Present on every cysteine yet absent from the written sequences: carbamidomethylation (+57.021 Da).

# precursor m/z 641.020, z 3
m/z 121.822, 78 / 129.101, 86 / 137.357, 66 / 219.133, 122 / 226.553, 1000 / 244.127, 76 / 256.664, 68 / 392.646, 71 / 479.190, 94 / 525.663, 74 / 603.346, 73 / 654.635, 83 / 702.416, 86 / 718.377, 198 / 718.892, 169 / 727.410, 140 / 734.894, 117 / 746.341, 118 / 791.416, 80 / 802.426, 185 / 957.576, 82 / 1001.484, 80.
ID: KDIVFVVGVPHEDPAVIS
Confidence: 90%
Modifications: none; Formula: C89H141N21O26; Theoretical neutral mass: 1920.0357 Da; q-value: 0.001; Source protein: DUF3798 domain-containing protein (Ferpe_1690, H9UE05); Protein's organism: Fervidobacterium pennivorans; Measured neutral mass: 1920.038 Da; Peptide ends: one end was not made by the enzyme; Order taken from the database: K1-D2, I3-F5, V7-V9, P10-D13, P14-A15, I17-S18
Peaks accounted for:
- 219.133: y2
- 244.127: b2
- 603.346: b5
- 702.416: b6
- 957.576: b9
- 718.377: b13^2
- 802.426: b15^2
- 479.190: int PHED

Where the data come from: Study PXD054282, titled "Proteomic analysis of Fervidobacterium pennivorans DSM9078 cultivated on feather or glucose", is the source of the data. This one is from Fervidobacterium pennivorans DSM 9078. Sample conditions: strain: DSM 9078; genome: CP003260. The protease used was trypsin. Spectrometer: Orbitrap Exploris 480.